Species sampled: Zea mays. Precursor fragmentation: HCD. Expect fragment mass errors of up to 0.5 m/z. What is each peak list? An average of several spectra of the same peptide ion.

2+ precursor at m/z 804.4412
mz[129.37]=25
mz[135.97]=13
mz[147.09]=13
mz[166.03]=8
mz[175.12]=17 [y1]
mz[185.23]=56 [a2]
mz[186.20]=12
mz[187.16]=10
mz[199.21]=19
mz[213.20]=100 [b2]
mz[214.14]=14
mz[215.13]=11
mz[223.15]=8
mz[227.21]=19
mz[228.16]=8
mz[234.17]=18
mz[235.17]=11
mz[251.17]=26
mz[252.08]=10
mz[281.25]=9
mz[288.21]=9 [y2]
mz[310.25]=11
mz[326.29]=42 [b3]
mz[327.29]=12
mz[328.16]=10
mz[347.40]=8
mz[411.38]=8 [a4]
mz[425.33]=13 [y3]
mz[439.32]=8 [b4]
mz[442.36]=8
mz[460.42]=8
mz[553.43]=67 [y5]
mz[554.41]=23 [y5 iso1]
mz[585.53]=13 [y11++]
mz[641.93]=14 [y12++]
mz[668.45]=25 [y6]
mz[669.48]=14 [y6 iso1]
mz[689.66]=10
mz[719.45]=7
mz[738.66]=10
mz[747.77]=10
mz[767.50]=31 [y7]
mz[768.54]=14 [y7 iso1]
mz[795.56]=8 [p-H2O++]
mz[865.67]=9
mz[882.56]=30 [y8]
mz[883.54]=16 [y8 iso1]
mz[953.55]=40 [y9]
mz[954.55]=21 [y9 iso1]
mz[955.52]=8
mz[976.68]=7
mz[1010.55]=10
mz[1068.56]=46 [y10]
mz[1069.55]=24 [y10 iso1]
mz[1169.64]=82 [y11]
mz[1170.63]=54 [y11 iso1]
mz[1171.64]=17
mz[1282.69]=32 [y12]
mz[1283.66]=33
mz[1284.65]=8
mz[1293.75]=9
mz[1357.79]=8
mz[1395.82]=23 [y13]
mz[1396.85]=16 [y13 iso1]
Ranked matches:
- IVILTDADVDGAHIR [99%]
PTMs: none; Theoretical neutral mass: 1606.8679 Da; Bonds covered: 12 of 14